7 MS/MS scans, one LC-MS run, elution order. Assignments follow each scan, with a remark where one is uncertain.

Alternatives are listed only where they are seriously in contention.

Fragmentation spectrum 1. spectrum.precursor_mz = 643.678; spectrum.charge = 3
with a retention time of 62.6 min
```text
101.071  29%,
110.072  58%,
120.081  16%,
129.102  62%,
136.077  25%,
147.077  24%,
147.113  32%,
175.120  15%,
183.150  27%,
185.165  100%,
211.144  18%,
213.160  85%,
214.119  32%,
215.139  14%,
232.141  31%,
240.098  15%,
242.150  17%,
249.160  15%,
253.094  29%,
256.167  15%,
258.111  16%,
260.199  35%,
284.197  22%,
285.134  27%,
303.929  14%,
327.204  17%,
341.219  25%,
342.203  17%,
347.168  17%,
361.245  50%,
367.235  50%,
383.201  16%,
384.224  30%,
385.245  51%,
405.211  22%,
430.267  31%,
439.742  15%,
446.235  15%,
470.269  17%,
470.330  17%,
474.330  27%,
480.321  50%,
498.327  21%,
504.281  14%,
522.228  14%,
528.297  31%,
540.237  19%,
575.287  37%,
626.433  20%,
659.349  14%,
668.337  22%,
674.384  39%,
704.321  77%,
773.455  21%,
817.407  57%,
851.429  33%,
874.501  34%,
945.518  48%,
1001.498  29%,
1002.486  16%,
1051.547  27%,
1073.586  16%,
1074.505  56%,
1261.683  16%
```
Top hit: HDSSLKPLSISYNPATAK (prob. 0.80)
Observed mass: 1928.012 Da
Labelled peaks:
ion	m/z
immonium H	110.072
y1-18	129.102
immonium Y	136.077
y1	147.113
b2	253.094
b7^2	383.201
b8^2	439.742
b5-18	522.228
b5	540.237
b6	668.337
y8	851.429
y10	1051.547
y12	1261.683

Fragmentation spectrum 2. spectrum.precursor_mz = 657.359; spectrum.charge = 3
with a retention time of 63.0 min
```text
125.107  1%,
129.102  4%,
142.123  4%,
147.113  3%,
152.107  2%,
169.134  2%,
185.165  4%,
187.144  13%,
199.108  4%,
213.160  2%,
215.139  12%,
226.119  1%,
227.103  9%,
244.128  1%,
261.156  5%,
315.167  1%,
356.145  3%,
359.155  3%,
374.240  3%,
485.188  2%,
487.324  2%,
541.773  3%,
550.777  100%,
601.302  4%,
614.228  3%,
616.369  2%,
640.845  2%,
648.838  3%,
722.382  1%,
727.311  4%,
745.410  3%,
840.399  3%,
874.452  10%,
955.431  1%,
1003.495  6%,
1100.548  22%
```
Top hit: LVNSLYPEGSKPVKVPEN (prob. 0.60)
Observed mass: 1969.055 Da
Labelled peaks:
ion	m/z
a2	185.165
b2	213.160
y3	359.155
y12^2	640.845
y13^2	722.382

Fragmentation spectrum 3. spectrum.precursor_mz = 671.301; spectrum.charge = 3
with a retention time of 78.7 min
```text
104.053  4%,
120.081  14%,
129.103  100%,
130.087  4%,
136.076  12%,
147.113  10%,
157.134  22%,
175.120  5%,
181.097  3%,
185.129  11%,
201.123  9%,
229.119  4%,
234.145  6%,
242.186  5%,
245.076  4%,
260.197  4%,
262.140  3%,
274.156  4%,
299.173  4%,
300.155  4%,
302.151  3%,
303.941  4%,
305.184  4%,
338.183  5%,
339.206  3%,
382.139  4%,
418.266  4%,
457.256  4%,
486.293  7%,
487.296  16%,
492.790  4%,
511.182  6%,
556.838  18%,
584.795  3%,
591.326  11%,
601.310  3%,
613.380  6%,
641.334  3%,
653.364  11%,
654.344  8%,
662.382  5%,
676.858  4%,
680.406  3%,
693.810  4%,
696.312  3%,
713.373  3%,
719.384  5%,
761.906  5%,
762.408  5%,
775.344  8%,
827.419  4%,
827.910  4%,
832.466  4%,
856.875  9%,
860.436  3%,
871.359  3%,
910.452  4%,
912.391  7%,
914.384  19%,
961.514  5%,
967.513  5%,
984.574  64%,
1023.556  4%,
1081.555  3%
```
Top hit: ALDYYMLRN[Deamidated]GDTMEYR (prob. 0.85)
From protein: Talin-1 (Tln1, P26039) | Observed mass: 2010.881 Da | Residues whose order the peaks leave open: A1-L2, M6-N9, G10-E14
Labelled peaks:
ion	m/z
immonium M	104.053
immonium Y	136.076
a2	157.134
y1	175.120
b2	185.129
b3	300.155
y2	338.183
y11^2	693.810
y12^2	775.344
y13^2	856.875
y7	871.359
y14^2	914.384

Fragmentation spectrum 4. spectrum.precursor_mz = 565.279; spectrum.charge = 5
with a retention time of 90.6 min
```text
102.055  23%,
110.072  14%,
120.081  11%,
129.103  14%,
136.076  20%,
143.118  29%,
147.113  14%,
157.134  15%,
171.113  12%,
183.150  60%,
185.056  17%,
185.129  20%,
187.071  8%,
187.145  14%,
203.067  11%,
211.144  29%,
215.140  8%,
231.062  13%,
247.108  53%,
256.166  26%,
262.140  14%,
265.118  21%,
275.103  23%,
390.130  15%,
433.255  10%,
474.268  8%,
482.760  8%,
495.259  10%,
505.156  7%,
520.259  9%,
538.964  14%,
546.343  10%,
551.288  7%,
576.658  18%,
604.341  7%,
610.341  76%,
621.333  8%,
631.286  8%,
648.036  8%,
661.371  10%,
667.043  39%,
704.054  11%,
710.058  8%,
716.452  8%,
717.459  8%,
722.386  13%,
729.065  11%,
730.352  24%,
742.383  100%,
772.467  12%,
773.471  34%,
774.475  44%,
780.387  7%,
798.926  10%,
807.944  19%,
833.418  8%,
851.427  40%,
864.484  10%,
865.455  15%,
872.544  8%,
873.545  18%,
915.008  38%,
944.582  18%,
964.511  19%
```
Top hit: EYDDN[Deamidated]GEGITIFRPLHLANKFEDK (prob. 0.90)
From protein: Protein disulfide-isomerase A3 (Pdia3, P27773) | Observed mass: 2821.359 Da | Residues whose order the peaks leave open: E1-N5, F12-L15, N19-E22
Labelled peaks:
ion	m/z
a1	102.055
immonium H	110.072
immonium F	120.081
y1-18	129.103
immonium Y	136.076
internal GI-28	143.118
y1	147.113
internal LA-28	157.134
internal GI	171.113
internal PL-28	183.150
internal LA	185.129
internal GE	187.071
internal IT-28	187.145
internal DD-28	203.067
internal PL	211.144
internal IT	215.140
internal DD	231.062
y2	262.140
a2	265.118
b2-18	275.103
b3-18	390.130
y8^2	482.760
b4-18	505.156
y13^3	538.964
y9^2	551.288
y14^3	576.658
y15^3	610.341
y16^3	648.036
y17^3	667.043
y18^3	710.058
y19^3	729.065
y6	780.387
y13^2	807.944
y7-18	833.418
y7	851.427
y14^2	864.484
y15^2	915.008
y8	964.511

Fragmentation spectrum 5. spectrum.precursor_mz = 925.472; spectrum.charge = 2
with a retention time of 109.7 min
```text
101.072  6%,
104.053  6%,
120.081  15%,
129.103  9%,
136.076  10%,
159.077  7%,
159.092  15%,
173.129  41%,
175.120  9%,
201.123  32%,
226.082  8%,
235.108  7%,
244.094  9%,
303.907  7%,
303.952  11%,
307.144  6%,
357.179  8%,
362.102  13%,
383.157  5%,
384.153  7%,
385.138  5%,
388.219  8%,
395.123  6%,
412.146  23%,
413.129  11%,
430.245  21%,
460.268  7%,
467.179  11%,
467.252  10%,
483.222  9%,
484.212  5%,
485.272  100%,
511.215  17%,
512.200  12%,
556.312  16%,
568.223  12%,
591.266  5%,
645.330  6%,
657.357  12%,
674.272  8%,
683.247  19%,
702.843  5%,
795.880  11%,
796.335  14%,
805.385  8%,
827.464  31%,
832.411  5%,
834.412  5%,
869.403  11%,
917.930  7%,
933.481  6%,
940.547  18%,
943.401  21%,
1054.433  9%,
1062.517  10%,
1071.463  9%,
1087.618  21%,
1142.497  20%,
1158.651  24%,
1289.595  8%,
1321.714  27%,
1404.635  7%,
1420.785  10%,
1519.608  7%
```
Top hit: ENN[Deamidated]AVYAFLGLTAPPGSK (prob. 0.95)
From protein: Adapter Sh3bgrl (Sh3bgrl, Q9JJU8) | Observed mass: 1848.929 Da | Residues whose order the peaks leave open: E1-N2, N3-A4, G10-L11, P15-K18
Labelled peaks:
ion	m/z
immonium F	120.081
y1-18	129.103
immonium Y	136.076
b2-18	226.082
internal YA	235.108
b2	244.094
y4	388.219
b4-18	412.146
b4-17	413.129
y5	485.272
b5-18	511.215
b5-17	512.200
y6	556.312
y7	657.357
b6-18	674.272
y9	827.464
y10	940.547
y11	1087.618
y12	1158.651
y13	1321.714
y14	1420.785

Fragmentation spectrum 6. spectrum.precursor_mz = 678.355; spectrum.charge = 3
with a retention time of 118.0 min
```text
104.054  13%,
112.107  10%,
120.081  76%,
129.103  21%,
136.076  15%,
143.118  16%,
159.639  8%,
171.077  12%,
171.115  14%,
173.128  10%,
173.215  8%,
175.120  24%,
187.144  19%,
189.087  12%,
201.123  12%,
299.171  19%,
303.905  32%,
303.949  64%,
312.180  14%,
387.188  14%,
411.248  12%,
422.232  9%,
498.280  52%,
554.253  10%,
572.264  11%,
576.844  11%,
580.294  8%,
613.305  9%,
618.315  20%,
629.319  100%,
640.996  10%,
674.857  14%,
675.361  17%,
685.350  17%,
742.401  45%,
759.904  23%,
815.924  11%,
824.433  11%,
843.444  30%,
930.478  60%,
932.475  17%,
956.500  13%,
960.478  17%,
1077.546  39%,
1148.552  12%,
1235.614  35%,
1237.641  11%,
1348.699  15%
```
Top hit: LGN[Deamidated]TQGIISAFSTIMSVHR (prob. 0.80); alternatively LGNTQ[Deamidated]GIISAFSTIMSVHR (prob. 0.15)
The doubt is over which residue is modified.
From protein: ATP synthase peripheral stalk subunit OSCP, mitochondrial (Atp5po, Q9DB20) | Observed mass: 2032.043 Da
Labelled peaks, taking the likeliest candidate:
ion	m/z
immonium M	104.054
immonium F	120.081
a2	143.118
internal ST-18	171.077
b2	171.115
internal IS-28	173.128
y1	175.120
internal ST	189.087
internal IS	201.123
internal QGI	299.171
y2	312.180
b4	387.188
y3	411.248
y7^2	422.232
y4	498.280
b6-18	554.253
b6	572.264
y11^2	618.315
y5	629.319
y12^2	674.857
y12^2 M+1	675.361
b7	685.350
y6	742.401
y14^2	759.904
y7	843.444
y8	930.478
b10	956.500
y18^2	960.478
y9	1077.546
y11	1235.614
y12	1348.699

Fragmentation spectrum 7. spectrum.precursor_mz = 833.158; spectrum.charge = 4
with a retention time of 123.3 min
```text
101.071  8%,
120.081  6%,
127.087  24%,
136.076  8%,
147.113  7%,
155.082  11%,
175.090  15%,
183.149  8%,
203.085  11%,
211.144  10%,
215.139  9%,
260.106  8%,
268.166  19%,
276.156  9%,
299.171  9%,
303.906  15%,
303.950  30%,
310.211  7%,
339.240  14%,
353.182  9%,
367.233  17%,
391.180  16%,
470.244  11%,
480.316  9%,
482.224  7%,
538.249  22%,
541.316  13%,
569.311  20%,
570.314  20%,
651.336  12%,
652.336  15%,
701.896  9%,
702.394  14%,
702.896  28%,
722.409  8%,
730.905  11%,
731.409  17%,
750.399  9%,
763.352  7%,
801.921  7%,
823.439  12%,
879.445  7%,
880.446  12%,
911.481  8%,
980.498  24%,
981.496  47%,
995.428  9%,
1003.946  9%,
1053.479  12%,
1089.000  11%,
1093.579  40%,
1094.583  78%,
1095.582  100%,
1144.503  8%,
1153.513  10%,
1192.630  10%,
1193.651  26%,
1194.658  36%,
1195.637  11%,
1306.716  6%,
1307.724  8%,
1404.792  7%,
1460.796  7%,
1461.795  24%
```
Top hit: EIQELGQLIQAVQQC[Carbamidomethyl]IEAAGHEHQPDMQK picked at isotope +1 (prob. 0.55)
Observed mass: 3328.603 Da (M+1 peak)
Labelled peaks:
ion	m/z
immonium Q	101.071
y1	147.113
a2	215.139
b3-18	353.182
b4-18	482.224
b6-18	652.336
b8	911.481
y8-17	995.428
y17^2	1003.946
y18^2	1053.479
y19^2	1089.000

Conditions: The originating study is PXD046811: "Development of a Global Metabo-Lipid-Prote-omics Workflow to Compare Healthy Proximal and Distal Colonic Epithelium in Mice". The biological source of the sample is Mus musculus. The sample: genotype: wild type; health: healthy. For digestion, trypsin was used. Peptides were fragmented with HCD and the spectra were recorded on Q Exactive HF-X.